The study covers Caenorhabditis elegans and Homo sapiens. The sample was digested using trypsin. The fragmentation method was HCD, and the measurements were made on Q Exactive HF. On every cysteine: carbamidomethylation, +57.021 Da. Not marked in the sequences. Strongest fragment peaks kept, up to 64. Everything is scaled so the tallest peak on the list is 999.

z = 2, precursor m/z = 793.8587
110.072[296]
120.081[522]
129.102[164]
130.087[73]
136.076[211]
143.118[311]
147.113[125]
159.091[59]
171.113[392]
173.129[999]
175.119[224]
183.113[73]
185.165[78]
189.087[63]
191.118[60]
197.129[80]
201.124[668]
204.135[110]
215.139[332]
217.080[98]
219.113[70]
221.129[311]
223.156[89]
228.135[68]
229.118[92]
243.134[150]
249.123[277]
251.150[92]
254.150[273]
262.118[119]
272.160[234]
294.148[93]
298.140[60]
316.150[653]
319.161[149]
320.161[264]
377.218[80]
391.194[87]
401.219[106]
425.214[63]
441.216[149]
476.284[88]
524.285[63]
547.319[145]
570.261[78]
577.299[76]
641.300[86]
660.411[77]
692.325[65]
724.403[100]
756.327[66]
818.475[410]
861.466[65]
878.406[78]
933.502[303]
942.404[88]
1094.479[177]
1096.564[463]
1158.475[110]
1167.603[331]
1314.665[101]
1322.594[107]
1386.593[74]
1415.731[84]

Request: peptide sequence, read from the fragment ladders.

Given a precursor m/z of 793.8587 and a charge of 2+, the neutral mass equals 1585.703 Da.

y ladder, read from the C-terminal end, beginning with water plus a proton (19.018):
y1 147.113: +128.095 = K
y2 294.148: +147.035 = M(+15.99)
y3 441.216: +147.068 = F
y4 570.261: +129.045 = E
y5 641.300: +71.039 = A
y6 756.327: +115.027 = D
y7 942.404: +186.077 = W
y9 1158.475: +216.071 = a gap that could be D + T, or E + S
y11 1386.593: +228.118 = a gap that could be D + L/I, or E + V
Subtracting the last y ion from MH+: 200.12 = a gap that could be L/I + S, or T + V

The b-ion series, read from the N-terminus, with a start of 1.007 (one proton):
b2 201.124: +200.117 = a gap that could be L/I + S, or T + V
b3 316.150: +115.026 = D

Between the cleavages of b 316.150 and y 1158.475, by the precursor mass: 113.09 = L/I

Partial sequence: <200.117>DL<216.071>WDAEFM[Oxidation]K. Read L as L or I.

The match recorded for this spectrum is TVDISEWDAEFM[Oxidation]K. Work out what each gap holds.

- TV: calculated 200.116, observed 200.117
- SE: calculated 216.075, observed 216.071
The peptide's calculated mass is 1585.697 Da.

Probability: 99%
Peak assignments:
173.13  a2
201.12  b2
316.15  b3
120.08  Imm-F
1094.48  y9-CH4SO
129.10  y1-H2O
441.22  y3
147.11  y1
1158.48  y9
1322.59  y11-CH4SO
294.15  y2
942.40  y7
641.30  y5
377.22  y3-CH4SO
878.41  y7-CH4SO
570.26  y4
577.30  y5-CH4SO
1386.59  y11
183.11  b2-H2O
130.09  y1-NH3
756.33  y6
692.33  y6-CH4SO
298.14  b3-H2O
159.09  Imm-W